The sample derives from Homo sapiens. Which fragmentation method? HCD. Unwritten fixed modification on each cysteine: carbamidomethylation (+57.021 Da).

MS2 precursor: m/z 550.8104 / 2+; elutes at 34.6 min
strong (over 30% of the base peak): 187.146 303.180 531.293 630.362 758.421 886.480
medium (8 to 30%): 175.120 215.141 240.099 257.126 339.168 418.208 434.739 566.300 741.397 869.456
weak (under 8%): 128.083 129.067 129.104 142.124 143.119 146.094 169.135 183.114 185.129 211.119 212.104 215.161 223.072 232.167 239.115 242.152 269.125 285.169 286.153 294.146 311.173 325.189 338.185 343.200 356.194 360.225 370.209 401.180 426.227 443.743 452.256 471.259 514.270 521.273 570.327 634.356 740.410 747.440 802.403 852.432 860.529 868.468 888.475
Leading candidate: TLQQVLDQR (0.99)
Modifications: none | Formula: C46H81N15O16 | Precursor mass error: +7.0 ppm | Backbone bonds with an ion: 7 of 8 | Protein match: DNA fragmentation factor subunit alpha (DFFA, O00273) | Position in protein: 174-182 | Neutral mass: 1099.606 Da | Residues whose order the peaks leave open: T1-L2
Assignments:
175.120	y1
303.180	y2
418.208	y3
531.293	y4
630.362	y5
758.421	y6
886.480	y7
443.743	y7^2
215.141	b2
343.200	b3
471.259	b4
570.327	b5
285.169	y2-H2O
286.153	y2-NH3
401.180	y3-NH3
514.270	y4-NH3
740.410	y6-H2O
741.397	y6-NH3
868.468	y7-H2O
869.456	y7-NH3
434.739	y7-H2O^2
325.189	b3-H2O
187.146	a2
242.152	int(LQ)
257.126	int(QQ)
356.194	int(QQV)
370.209	int(LQQ)